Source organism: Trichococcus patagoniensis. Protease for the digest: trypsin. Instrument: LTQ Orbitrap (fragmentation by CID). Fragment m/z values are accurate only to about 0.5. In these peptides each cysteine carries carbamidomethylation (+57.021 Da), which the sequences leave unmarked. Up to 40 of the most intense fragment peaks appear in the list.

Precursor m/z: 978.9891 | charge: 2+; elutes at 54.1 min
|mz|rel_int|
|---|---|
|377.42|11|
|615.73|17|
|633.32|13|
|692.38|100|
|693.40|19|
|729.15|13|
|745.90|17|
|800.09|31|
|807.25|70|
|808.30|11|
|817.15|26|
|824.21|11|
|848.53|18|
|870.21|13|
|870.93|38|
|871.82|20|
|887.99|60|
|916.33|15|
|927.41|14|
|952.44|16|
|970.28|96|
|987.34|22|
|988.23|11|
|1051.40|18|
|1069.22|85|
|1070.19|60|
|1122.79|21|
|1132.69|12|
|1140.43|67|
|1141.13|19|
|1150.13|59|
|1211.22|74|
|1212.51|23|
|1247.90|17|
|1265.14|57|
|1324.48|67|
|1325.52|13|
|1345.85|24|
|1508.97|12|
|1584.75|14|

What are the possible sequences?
{"QEDFILAAVYDPFATEK": "high, 99%"}

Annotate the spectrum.
692.38 y6+ | 693.40 y6+ isotope | 729.15 b6-NH3+ | 745.90 b6+ | 800.09 b7-NH3+ | 807.25 y7+ | 808.30 y7+ isotope | 817.15 b7+ | 870.21 b8-H2O+ | 887.99 b8+ | 987.34 b9+ | 988.23 b9+ isotope | 1051.40 y9-H2O+ | 1069.22 y9+ | 1070.19 y9+ isotope | 1140.43 y10+ | 1150.13 b10+ | 1211.22 y11+ | 1265.14 b11+ | 1324.48 y12+ | 1325.52 y12+ isotope | 1584.75 y14+

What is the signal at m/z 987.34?
Identity of m/z 987.34: b9+ - the first 9 residues (QEDFILAAV), charge 1+.

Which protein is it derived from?
4-hydroxy-tetrahydrodipicolinate reductase (dapB, A0A2T5ILL8), residues 23 to 39.